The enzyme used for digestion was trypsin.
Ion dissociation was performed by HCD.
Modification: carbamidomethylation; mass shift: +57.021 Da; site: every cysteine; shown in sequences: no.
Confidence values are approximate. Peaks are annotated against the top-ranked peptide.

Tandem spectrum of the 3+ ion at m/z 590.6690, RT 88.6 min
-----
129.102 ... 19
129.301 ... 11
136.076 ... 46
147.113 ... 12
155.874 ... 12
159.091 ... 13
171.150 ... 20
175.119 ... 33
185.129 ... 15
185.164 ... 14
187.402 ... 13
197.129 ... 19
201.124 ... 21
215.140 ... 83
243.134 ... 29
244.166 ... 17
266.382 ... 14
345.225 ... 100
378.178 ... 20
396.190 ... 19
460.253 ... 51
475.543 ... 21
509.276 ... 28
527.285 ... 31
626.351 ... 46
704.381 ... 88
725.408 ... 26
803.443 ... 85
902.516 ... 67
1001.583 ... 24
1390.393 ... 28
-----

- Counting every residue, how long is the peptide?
  17 residues long.

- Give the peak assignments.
  * 175.119 = y1
* 215.140 = a2
* 243.134 = b2
* 345.225 = y3
* 460.253 = y4
* 527.285 = internal-PAGSTI
* 704.381 = y6
* 803.443 = y7
* 902.516 = y8
* 1001.583 = y9

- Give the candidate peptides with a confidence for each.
  1. ELPAGSTIVVVLMDGIR 0.99

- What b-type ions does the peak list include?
  b2.